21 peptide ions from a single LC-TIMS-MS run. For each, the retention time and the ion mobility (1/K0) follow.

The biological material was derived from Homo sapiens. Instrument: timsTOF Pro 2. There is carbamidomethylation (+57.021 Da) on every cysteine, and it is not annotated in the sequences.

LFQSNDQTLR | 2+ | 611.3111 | 49.1 min | 0.902
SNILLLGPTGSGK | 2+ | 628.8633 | 71.8 min | 0.919
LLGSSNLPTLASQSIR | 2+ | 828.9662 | 103.1 min | 1.062
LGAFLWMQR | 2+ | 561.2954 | 92.1 min | 0.873
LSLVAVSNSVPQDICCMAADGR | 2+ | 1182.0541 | 98.5 min | 1.248
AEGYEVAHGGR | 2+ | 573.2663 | 12.8 min | 0.867
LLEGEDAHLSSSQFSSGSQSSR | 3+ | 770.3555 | 59.7 min | 0.908
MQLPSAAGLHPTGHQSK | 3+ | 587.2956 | 48.7 min | 0.901
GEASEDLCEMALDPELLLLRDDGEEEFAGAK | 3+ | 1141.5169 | 110.2 min | 1.101
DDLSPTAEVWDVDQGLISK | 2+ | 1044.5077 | 102.9 min | 1.174
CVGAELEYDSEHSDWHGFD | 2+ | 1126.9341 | 84.4 min | 1.242
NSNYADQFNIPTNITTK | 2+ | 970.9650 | 83.3 min | 1.118
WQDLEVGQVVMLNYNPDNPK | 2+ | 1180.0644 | 99.3 min | 1.232
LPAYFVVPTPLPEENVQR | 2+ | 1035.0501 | 99.8 min | 1.174
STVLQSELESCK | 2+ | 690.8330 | 58.4 min | 0.966
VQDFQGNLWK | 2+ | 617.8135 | 68.4 min | 0.910
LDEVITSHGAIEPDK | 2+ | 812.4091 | 55.6 min | 1.071
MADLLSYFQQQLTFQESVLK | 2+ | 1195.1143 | 115.9 min | 1.273
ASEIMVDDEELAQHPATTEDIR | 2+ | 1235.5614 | 75.3 min | 1.346
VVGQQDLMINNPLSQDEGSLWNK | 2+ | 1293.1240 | 99.6 min | 1.313
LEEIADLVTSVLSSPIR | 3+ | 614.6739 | 114.2 min | 0.902